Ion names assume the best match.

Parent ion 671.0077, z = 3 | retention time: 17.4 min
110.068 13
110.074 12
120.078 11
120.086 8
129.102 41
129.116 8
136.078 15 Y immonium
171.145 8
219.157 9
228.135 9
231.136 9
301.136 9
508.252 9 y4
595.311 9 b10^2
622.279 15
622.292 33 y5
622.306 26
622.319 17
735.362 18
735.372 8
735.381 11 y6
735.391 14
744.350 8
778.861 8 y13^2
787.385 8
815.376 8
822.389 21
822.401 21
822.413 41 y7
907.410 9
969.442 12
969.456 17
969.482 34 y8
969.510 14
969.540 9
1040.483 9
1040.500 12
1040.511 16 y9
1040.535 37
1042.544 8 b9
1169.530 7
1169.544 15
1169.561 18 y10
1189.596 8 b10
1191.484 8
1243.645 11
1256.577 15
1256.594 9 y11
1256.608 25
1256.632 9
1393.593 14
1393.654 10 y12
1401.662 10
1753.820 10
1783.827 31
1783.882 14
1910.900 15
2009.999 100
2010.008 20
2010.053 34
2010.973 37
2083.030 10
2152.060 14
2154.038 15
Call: VKNLYHSEAFSINFRDA
Match probability: 99%
Formula: C91H135N25O27; Intensity explained: 21%; Backbone bonds with an ion: 10 of 16; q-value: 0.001; Protein match: Alpha-1-antiproteinase (SERPINA1, P34955); Taxon: Bos taurus; Neutral mass: 2010.001 Da; Order not shown by the fragments: V1-L4, F14-A17

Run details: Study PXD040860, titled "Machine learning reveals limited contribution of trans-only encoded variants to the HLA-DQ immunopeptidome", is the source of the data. Taxonomy: Homo sapiens. Experimental condition: run type: fraction series; strain: IHW09072; material: HLA-homozygous B lymphoblastoid cells; medium: RPMI with 15% fetal bovine serum and sodium pyruvate; extract: HLA-DQ-bound peptides (SPVL3 antibody affinity eluate); fraction: RP-HPLC fraction 22. The peptides went into the measurement without being digested by a protease. The mass spectrometer was TripleTOF 5600.